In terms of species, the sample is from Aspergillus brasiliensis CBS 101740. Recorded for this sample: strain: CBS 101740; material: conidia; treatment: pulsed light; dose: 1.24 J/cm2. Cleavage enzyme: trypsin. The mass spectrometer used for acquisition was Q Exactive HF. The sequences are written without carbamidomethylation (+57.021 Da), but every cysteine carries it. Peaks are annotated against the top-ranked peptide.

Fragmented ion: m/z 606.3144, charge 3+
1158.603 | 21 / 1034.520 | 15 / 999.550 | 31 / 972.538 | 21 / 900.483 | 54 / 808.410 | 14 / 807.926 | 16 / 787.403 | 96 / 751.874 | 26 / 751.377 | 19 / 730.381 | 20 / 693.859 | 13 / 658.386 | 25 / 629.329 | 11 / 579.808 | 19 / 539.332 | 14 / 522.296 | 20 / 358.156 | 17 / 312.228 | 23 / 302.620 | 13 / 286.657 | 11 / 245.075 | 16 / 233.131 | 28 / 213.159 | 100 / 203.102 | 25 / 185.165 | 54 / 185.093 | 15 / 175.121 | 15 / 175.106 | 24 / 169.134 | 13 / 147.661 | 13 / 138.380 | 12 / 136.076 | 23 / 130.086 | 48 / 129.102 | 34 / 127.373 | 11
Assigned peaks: 175.121 y(1) +R | 658.386 y(5) | 972.538 y(8) +ADK | 522.296 y(9)(2+) +A | 1158.603 y(10) +D | 579.808 y(10)(2+) | 693.859 y(12)(2+) +EV | 751.377 y(13)(2+) +D | 807.926 y(14)(2+) +L | 203.102 b(2) +TT | 185.093 b(2)-18 | 175.106 a(2) | 751.874 y(13)(2+)+i
Candidate: TTLDEVDAADKLEQIR
Confidence in the match: 99%
Mods: none; Molecular formula: C76H129N21O30; Precursor error: -0.0 ppm; Intensity explained: 28%; Bonds covered: 8 of 15; Protein match: Probable Xaa-Pro aminopeptidase P (ASPBRDRAFT_57915, A0A1L9UA78); Protein's organism: Aspergillus brasiliensis; Precursor neutral mass: 1815.921 Da; Residues whose order the peaks leave open: E5-V6, A9-K11, L12-I15